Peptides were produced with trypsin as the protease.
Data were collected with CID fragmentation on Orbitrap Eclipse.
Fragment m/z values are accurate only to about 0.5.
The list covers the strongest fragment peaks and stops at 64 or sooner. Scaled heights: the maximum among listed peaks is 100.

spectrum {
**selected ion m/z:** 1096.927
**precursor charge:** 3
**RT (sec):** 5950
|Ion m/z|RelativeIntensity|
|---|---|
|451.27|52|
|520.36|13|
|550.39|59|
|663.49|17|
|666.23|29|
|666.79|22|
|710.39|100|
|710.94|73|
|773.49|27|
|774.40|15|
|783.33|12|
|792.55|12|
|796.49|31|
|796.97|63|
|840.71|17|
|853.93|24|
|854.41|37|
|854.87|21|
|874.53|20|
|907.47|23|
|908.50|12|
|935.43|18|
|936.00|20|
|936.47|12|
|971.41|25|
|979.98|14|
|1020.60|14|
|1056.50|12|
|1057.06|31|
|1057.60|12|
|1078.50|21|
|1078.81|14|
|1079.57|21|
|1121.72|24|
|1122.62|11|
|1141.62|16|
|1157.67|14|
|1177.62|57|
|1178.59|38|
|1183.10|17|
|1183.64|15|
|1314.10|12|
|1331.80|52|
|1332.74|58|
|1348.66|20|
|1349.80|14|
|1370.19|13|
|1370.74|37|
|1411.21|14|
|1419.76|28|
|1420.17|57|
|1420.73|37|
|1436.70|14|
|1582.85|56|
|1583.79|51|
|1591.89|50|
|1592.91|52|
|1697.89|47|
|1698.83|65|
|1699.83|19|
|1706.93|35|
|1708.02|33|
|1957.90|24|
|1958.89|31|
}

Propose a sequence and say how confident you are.
[TMTpro]-NTPGVTGFVGNAYDPYPLTLDEIVK[TMTpro]
P(correct): 99%

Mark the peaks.
451.27 (y1); 520.36 (b2); 550.39 (y2); 663.49 (y3); 710.39 (b12++); 773.49 (b5); 774.40 (b5 isotope); 792.55 (y4); 796.49 (y11++); 840.71 (b14-H2O++); 854.41 (y12++); 874.53 (b6); 907.47 (y5); 908.50 (y5 isotope); 936.00 (y13++); 971.41 (y14++); 979.98 (b16++); 1020.60 (y6); 1056.50 (y16++); 1078.50 (b8); 1121.72 (y7); 1122.62 (y7 isotope); 1177.62 (b9); 1178.59 (b9 isotope); 1183.10 (b20-H2O++ or b20-NH3++); 1314.10 (b22++); 1331.80 (y9); 1348.66 (b11); 1349.80 (b11 isotope); 1370.19 (b23++); 1411.21 (b24-H2O++ or b24-NH3++); 1419.76 (b12); 1420.17 (b24++); 1582.85 (b13); 1583.79 (b13 isotope); 1591.89 (y11); 1592.91 (y11 isotope); 1697.89 (b14); 1706.93 (y12); 1708.02 (y12 isotope); 1957.90 (b16); 1958.89 (b16 isotope)

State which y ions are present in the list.
y1, y2, y3, y4, y5, y6, y7, y9, y11, y12, y13, y14 and y16.

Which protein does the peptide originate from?
Transcription termination/antitermination protein NusG (nusG, A0ABY3WH70), residues 189 to 213.

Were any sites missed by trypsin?
Zero.

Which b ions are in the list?
b2, b5, b6, b8, b9, b11, b12, b13, b14, b16, b22, b23 and b24.